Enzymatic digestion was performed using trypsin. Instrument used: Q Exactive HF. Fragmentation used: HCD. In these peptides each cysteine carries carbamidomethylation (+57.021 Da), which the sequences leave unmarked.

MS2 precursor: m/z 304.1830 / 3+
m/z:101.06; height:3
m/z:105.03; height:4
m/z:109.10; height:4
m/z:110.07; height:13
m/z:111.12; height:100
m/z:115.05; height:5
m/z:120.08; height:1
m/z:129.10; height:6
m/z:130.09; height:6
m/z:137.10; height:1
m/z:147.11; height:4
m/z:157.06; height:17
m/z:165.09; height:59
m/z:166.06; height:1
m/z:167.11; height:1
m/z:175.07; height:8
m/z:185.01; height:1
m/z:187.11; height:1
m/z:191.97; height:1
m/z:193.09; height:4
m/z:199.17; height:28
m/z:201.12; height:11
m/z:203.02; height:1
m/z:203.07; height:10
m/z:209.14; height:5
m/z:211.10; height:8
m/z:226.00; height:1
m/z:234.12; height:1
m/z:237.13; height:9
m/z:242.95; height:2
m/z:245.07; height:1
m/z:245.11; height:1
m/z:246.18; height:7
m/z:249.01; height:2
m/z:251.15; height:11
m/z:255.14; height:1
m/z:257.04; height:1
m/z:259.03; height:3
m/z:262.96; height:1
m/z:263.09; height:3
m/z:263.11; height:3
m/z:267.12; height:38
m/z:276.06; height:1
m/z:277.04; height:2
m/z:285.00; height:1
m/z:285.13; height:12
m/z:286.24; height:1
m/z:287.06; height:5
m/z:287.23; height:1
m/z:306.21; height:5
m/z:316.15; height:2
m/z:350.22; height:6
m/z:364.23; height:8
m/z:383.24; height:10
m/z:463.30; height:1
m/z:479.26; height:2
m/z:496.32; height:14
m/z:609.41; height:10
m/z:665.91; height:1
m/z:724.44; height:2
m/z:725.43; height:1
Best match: VSDILHVK
Conf.: 0.90
Modifications: none; Molecular formula: C41H71N11O12; Calculated monoisotopic mass: 909.5284 Da; Matched intensity: 16%; Cleavages seen: 6 of 7; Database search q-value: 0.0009; Precursor neutral mass: 909.527 Da; Residues the ladder does not order: V1-S2
Matched peaks: y4+ (496.32), immonium H (110.07), y3+ (383.24), y5+ (609.41), y2+ (246.18), y1-H2O+ (129.10), y1-NH3+ (130.09), y1+ (147.11), y6+ (724.44), b2+ (187.11)